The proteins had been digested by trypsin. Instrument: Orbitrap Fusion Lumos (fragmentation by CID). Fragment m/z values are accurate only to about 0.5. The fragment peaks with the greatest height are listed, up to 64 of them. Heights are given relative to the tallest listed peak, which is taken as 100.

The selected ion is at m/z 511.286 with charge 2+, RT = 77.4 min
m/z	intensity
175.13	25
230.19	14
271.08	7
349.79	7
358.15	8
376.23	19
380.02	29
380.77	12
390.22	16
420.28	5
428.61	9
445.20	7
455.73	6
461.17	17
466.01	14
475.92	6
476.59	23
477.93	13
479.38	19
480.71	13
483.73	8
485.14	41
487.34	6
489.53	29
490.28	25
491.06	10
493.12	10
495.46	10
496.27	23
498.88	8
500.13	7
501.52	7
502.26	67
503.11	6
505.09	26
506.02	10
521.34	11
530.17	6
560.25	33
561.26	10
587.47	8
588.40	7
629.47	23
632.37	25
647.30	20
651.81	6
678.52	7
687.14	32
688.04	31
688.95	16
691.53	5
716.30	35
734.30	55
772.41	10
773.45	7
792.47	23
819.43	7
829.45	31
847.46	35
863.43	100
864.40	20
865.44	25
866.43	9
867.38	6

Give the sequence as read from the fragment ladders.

From precursor m/z 511.286 and charge 2+, the neutral mass comes to 1020.557 Da.

b fragments, read from the N-terminus, starting with one proton (1.007):
b1 390.22: +389.21 = C(+57.02) with the terminal +229.16
b2 461.17: +70.95 = A
b3 560.25: +99.08 = V
b4 647.30: +87.05 = S
b5 734.30: +87.00 = S
b6 847.46: +113.16 = L/I
Going from the last b ion to the whole peptide (MH+ minus water): 156.09 = R

The matched peptide reads [+229.1629]-C[+57.0215]AVSSIR and has a calculated mass of 1020.559 Da. The mass differences alone cannot distinguish L from I.

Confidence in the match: 99%
Marked peaks: y1 (175.13), y2-NH3 (271.08), y3-NH3 (358.15), b1 (390.22), y4-NH3 (445.20), b2 (461.17), parent-H2O++ (502.26), b3 (560.25), y6 (632.37), b4 (647.30), b5-H2O (716.30), b5 (734.30), a6 (819.43), b6-H2O (829.45), b6 (847.46)